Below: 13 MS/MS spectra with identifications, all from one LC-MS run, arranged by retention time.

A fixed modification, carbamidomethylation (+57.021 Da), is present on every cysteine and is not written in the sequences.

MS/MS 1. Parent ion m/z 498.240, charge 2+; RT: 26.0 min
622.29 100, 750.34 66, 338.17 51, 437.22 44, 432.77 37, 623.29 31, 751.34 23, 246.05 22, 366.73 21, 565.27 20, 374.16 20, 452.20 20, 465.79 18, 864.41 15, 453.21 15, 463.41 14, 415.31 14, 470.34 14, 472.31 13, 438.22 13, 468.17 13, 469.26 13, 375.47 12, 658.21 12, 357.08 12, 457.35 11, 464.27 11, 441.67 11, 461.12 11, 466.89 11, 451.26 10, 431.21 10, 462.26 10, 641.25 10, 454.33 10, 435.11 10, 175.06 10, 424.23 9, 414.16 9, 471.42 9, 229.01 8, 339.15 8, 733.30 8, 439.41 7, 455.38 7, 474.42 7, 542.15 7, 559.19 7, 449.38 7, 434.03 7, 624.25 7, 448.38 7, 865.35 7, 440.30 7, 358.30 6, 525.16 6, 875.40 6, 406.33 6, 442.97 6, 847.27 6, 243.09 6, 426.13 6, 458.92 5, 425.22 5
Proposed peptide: MNQGQVYR
Confidence: 0.99
Modifications: none | Matched intensity: 58% | Stretches of unproven order: none
Peak annotations:
y5 622.29
y6 750.34
y2 338.17
y3 437.22
y7^2 432.77
y5 M+1 623.29
y6 M+1 751.34
b2 246.05
y4 565.27
b3 374.16
y7 864.41
y3 M+1 438.22
b6 658.21
b3-17 357.08
b4 431.21
b6-17 641.25
y1 175.06
b4-17 414.16
b2-17 229.01
y6-17 733.30
b5-17 542.15
b5 559.19
y7 M+1 865.35
y7-17 847.27

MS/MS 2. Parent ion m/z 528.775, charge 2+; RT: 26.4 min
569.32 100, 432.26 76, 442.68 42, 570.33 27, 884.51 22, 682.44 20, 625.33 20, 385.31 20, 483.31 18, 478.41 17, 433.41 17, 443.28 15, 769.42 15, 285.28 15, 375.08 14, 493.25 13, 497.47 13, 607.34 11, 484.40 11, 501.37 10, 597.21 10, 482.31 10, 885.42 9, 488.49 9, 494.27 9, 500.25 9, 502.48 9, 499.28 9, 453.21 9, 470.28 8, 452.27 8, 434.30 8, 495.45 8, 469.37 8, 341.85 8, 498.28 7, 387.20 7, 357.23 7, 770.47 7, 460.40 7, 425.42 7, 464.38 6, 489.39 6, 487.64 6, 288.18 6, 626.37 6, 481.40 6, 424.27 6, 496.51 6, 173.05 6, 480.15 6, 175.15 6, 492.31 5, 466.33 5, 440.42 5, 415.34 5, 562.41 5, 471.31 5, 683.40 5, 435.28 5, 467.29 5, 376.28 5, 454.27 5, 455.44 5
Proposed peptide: TADSLHGSLR
Confidence: 0.99
Modifications: none | Matched intensity: 58% | Stretches of unproven order: D3-S4, G7-L9
Peak annotations:
y5 569.32
y4 432.26
y8^2 442.68
y5 M+1 570.33
y8 884.51
y6 682.44
b6 625.33
y7^2 or b8^2 385.31
y9^2 478.41
y4 M+1 433.41
y7 or b8 769.42
y5^2 285.28
b4 or y3 375.08
b6-18 607.34
y8 M+1 885.42
b5-18 470.28
b6 M+1 626.37
b2 173.05
y1 175.15
y4-17 415.34
y6 M+1 683.40

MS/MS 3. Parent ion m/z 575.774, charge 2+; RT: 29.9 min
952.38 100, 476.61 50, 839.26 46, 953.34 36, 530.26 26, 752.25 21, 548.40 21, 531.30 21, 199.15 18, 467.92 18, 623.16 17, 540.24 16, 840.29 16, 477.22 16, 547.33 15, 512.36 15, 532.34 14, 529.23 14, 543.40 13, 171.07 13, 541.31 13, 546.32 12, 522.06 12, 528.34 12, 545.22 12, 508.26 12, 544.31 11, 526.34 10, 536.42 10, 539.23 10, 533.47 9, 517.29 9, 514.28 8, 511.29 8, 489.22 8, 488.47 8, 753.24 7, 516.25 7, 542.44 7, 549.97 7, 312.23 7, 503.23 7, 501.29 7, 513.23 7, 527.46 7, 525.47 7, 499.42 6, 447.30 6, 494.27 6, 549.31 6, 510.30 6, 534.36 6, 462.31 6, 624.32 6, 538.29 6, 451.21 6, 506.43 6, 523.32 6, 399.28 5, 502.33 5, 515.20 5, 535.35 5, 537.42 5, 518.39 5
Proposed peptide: VVLSEDGCGSK
Confidence: 0.99
Modifications: only the fixed ones | Matched intensity: 46% | Stretches of unproven order: C8-K11
Peak annotations:
y9 952.38
y9^2 476.61
y8 839.26
y9 M+1 953.34
y7 752.25
b2 199.15
y6 623.16
y8 M+1 840.29
a2 171.07
b5 528.34
y5 508.26
y10^2 526.34
y7 M+1 753.24
b3 312.23
b5-18 510.30
y6 M+1 624.32
y4 451.21
b4 399.28

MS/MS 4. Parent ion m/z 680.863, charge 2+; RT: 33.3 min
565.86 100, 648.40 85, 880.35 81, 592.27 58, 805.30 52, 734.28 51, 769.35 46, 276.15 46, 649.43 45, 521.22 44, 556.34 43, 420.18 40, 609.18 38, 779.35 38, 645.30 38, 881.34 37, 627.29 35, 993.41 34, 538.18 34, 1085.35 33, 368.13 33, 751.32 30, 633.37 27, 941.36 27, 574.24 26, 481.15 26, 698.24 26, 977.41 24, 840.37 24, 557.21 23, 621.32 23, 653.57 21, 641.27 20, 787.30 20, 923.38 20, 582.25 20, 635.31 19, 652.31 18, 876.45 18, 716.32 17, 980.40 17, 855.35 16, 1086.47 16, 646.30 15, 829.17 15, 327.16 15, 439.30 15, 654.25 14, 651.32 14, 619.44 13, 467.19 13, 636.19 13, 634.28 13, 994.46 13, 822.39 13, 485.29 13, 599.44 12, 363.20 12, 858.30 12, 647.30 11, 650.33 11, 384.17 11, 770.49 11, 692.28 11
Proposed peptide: VAAAATAAAAATGSTR
Confidence: 0.99
Modifications: none | Matched intensity: 45% | Stretches of unproven order: V1-A5, T15-R16
Peak annotations:
y6 592.27
y9 805.30
y8 734.28
b10 769.35
y2 276.15
y5 521.22
b7 556.34
y4 420.18
b8 627.29
b7-18 538.18
y8^2 368.13
b10-18 751.32
b12 941.36
y6-18 574.24
b9 698.24
y11 977.41
b11 840.37
b12-18 923.38
y10 876.45
y8-18 716.32
b13-18 980.40
b6-18 467.19
b11-18 822.39
b6 485.29
y3 363.20
b5 384.17
b10 M+1 770.49

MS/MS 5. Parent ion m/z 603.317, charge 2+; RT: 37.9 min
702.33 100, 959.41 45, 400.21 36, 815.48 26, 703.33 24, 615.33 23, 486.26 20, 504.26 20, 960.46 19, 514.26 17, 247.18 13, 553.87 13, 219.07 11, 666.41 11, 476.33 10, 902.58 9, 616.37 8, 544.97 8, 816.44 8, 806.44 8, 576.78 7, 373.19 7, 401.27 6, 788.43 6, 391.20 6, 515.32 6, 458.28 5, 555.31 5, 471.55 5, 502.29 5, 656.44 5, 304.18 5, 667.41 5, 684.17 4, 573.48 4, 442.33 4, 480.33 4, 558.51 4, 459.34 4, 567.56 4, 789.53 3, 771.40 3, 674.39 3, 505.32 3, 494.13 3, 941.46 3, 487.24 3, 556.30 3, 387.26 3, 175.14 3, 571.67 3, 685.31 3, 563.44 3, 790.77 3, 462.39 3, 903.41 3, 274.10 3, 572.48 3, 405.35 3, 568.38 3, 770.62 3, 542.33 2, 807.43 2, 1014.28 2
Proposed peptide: VFGSISTNPQR
Confidence: 0.99
Modifications: none | Matched intensity: 77% | Stretches of unproven order: P9-Q10
Peak annotations:
y6 702.33
y9 959.41
y3 400.21
y7 815.48
y6 M+1 703.33
y5 615.33
b5-18 486.26
b5 504.26
y9 M+1 960.46
y4 514.26
b2 247.18
y10^2 553.87
a2 219.07
a5 476.33
y8 902.58
y5 M+1 616.37
y7 M+1 816.44
b8 806.44
b4-18 373.19
y3 M+1 401.27
b8-18 788.43
b4 391.20
y4 M+1 515.32
b3 304.18
b7-18 674.39
b5 M+1 505.32
y9-18 941.46
b5-18 M+1 487.24
y1 175.14
b8 M+1 807.43

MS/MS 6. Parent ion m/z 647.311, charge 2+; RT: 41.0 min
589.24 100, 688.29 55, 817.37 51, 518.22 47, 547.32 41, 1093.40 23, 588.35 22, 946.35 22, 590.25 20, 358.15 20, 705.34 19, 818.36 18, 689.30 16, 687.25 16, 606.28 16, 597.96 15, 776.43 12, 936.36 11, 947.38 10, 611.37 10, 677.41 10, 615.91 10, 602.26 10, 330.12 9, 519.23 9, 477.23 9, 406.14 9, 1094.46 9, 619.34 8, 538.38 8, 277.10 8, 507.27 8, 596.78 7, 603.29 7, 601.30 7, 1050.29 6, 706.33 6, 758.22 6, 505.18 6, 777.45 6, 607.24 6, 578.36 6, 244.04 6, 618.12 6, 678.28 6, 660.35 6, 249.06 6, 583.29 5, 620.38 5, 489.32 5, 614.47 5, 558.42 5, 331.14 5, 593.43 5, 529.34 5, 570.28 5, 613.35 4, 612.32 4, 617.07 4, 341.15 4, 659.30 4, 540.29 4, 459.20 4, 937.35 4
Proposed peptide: VTFEEVACNPK
Confidence: 0.99
Modifications: only the fixed ones | Matched intensity: 72% | Stretches of unproven order: P10-K11
Peak annotations:
y5 589.24
y6 688.29
y7 817.37
y4 518.22
y9^2 547.32
y9 1093.40
y8 946.35
y5 M+1 590.25
y3 358.15
b6 705.34
y7 M+1 818.36
y6 M+1 689.30
b6-18 687.25
b5 606.28
y10^2 597.96
b7 776.43
b8 936.36
y8 M+1 947.38
b3-18 330.12
y4 M+1 519.23
b4 477.23
y9 M+1 1094.46
b9 1050.29
b6 M+1 706.33
b7 M+1 777.45
b5 M+1 607.24
y2 244.04
y3-17 341.15
b4-18 459.20
b8 M+1 937.35

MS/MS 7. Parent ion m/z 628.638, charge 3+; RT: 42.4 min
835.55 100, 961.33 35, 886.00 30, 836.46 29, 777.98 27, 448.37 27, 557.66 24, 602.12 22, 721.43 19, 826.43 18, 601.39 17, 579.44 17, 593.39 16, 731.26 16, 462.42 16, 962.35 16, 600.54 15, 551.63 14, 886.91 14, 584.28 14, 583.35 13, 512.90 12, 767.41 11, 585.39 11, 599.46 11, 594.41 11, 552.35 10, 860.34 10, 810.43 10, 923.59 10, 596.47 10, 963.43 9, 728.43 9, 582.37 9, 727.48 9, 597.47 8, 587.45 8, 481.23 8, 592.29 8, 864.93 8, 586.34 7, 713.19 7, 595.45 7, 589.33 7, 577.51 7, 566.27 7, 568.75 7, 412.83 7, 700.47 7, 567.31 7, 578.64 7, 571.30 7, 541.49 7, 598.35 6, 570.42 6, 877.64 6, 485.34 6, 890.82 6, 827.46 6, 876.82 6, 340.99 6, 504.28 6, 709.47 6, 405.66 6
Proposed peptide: ITDIRQPVTEDMM[+15.9949]YR
Confidence: 0.90
Could also be: ITDIRQPVTEDM[+15.9949]MYR (0.10)
Modifications: oxidation on M13 | Matched intensity: 45% | Stretches of unproven order: D11-M12, M13-R15
Peak annotations (best match):
y13^2 835.55
y7 961.33
y14^2 886.00
y12^2 777.98
y11^2 721.43
y9^2 579.44
y5 731.26
b8^2 462.42
y7 M+1 962.35
b9^2 512.90
b5 599.46
y6 860.34
b8 923.59
b5-17 582.37
b6 727.48
y7^2 or y11^3 481.23
b10^2 577.51
b7^2 412.83
b12^2 700.47
y3 485.34
b6-18 709.47

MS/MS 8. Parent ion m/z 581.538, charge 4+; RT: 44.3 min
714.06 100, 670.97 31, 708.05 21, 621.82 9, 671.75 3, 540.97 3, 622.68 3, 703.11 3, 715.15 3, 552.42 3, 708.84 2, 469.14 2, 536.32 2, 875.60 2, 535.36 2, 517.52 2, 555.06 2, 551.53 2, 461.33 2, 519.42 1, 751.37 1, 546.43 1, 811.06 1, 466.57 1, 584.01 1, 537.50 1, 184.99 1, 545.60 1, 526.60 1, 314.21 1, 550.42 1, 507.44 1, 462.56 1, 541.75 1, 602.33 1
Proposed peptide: AIEFLETDSGLKEEEKEEAR
Confidence: 0.90
Modifications: none | Matched intensity: 68% | Stretches of unproven order: A1-I2, F4-E6, T7-D8, S9-R20
Peak annotations:
y18^3 714.06
y17^3 670.97
y16^3 or y10-18^2 621.82
y14^3 540.97
y12^2 703.11

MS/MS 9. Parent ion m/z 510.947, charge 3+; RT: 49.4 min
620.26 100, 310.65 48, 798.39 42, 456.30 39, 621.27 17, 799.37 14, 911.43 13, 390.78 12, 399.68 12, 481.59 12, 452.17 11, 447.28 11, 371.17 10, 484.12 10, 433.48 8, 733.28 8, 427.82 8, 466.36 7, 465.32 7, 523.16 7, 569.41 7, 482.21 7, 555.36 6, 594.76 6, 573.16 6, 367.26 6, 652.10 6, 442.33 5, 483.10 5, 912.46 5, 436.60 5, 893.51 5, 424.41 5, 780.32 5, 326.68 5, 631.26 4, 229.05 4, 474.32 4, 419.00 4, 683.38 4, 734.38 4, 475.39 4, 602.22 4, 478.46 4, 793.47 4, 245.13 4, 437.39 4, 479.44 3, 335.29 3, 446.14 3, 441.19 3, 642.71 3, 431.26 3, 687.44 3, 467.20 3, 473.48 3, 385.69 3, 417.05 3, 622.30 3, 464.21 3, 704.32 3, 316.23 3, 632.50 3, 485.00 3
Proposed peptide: VEVLQTQLPAYNR
Confidence: 0.99
Modifications: none | Matched intensity: 66% | Stretches of unproven order: V1-E2, V3-L4, Y11-R13
Peak annotations:
y5 620.26
y5^2 310.65
b7 798.39
b8^2 456.30
y5 M+1 621.27
b7 M+1 799.37
b8 911.43
b7-18^2 390.78
b7^2 399.68
y8^2 481.59
y3 452.17
b8-18^2 447.28
y6 733.28
y4 523.16
b5 569.41
y6^2 367.26
b8 M+1 912.46
b8-18 893.51
b2 229.05
y6 M+1 734.38
b4 441.19
y7^2 431.26

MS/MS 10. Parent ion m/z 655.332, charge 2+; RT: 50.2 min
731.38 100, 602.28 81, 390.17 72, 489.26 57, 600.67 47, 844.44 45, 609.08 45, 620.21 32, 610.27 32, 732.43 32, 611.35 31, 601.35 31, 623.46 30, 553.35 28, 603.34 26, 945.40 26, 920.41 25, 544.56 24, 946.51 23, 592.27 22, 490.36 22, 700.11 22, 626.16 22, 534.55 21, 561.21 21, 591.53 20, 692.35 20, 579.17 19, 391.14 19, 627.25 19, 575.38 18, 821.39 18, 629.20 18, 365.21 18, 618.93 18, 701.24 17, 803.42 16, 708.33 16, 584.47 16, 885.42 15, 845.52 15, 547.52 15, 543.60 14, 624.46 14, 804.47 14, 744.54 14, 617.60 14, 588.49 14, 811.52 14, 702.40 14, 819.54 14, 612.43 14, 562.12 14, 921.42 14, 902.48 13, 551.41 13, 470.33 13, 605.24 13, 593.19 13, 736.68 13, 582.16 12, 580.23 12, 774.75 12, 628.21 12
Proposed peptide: FGCTLELVTNR
Confidence: 0.99
Modifications: only the fixed ones | Matched intensity: 43% | Stretches of unproven order: F1-G2, T9-R11
Peak annotations:
y6 731.38
y5 602.28
y3 390.17
y4 489.26
y7 844.44
y6 M+1 732.43
y9^2 553.35
y5 M+1 603.34
y8 945.40
b8 920.41
y4 M+1 490.36
b5-18 561.21
b5 579.17
y3 M+1 391.14
b7 821.39
b3 365.21
b6 708.33
y7 M+1 845.52
b8 M+1 921.42

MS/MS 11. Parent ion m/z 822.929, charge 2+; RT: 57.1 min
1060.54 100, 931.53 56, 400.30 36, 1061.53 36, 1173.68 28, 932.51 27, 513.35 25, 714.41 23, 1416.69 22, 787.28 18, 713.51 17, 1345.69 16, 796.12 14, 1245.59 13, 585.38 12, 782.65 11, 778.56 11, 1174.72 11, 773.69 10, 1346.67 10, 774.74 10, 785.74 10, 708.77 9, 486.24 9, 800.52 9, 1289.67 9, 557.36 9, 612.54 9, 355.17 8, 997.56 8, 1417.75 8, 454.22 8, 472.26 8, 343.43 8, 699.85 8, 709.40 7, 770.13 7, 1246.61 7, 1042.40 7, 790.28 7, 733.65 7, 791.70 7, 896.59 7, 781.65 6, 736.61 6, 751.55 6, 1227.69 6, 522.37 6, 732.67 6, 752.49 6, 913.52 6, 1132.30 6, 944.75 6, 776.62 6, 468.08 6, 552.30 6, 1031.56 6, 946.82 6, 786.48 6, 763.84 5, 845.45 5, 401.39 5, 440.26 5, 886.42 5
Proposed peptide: VEAGDIEMSTVLGPVK
Confidence: 0.99
Modifications: none | Matched intensity: 63% | Stretches of unproven order: G4-D5, G13-K16
Peak annotations:
y10 1060.54
y9 931.53
y4 400.30
y10 M+1 1061.53
y11 1173.68
y5 513.35
b7 714.41
y14 1416.69
y7 713.51
y13 1345.69
b12 1245.59
b6 585.38
y11 M+1 1174.72
y15^2 773.69
y13 M+1 1346.67
y14^2 708.77
y8 800.52
a6 557.36
y6 612.54
y14 M+1 1417.75
b5-18 454.22
b5 472.26
b12 M+1 1246.61
b12-18 1227.69
y9-18 913.52
b8 845.45
y4 M+1 401.39

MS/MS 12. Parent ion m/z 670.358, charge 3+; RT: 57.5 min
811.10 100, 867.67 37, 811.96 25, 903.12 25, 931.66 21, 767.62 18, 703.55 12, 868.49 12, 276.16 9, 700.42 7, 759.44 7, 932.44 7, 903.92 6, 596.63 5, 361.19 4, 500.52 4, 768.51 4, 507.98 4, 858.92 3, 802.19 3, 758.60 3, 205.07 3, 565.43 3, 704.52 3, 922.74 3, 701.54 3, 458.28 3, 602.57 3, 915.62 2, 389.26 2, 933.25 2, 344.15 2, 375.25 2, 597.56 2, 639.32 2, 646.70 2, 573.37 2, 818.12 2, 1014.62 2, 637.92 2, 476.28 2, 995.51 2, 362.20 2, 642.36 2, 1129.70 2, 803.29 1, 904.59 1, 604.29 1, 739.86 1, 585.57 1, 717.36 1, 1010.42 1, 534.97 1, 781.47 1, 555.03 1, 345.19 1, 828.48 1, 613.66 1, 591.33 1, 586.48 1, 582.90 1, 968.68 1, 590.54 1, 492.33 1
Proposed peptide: FGALSQLYDVSKPLDVEK
Confidence: 0.99
Modifications: none | Matched intensity: 63% | Stretches of unproven order: A3-L4, L7-Y8, S11-D15, V16-K18
Peak annotations:
y14^2 811.10
y15^2 or b16^2 867.67
y16^2 903.12
y17^2 931.66
y13^2 767.62
y12^2 703.55
y2 or b3 276.16
a4 361.19
y9^2 507.98
y13-18^2 758.60
b2 205.07
y10^2 565.43
y16^3 602.57
y8 915.62
b4 389.26
y3 375.25

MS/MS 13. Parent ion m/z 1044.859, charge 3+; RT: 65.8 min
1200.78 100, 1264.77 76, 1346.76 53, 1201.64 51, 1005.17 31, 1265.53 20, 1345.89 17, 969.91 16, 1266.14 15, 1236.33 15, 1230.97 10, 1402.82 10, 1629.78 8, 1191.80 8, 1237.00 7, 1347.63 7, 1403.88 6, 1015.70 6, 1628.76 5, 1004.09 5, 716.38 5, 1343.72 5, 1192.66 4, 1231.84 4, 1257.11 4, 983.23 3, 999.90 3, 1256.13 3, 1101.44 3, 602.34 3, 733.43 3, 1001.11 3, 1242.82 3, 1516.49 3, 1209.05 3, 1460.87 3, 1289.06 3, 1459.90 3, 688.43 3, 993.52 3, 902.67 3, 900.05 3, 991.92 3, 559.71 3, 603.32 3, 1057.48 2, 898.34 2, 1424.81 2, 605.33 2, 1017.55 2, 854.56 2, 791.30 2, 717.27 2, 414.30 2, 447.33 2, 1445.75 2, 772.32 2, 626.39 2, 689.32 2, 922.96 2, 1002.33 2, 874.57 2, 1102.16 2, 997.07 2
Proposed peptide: LTNLYGAPTGDTYHPSTPFANLIEIDGVR
Confidence: 0.90
Modifications: none | Matched intensity: 43% | Stretches of unproven order: L1-T2, P8-D11, T12-H14, P15-T17, P18-F19, A20-I23, E24-R29
Peak annotations:
y22^2 1200.78
y24^2 1264.77
y25^2 1345.89
y23^2 1236.33
y26^2 1402.82
y18^2 1015.70
y15 1628.76
b7-17 716.38
y12 1343.72
b7 733.43
y27^2 1459.90
y6 688.43
b5 605.33
b19^2 1017.55
b7-17 M+1 717.27

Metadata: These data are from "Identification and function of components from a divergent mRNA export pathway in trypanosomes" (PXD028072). The sample comes from Trypanosoma cruzi Dm28c. The sample: strain: Dm28c; treatment: pull-down bait TcSub2. Digestion enzyme: trypsin. Measured on LTQ Orbitrap XL ETD. Fragment m/z values are accurate only to about 0.5.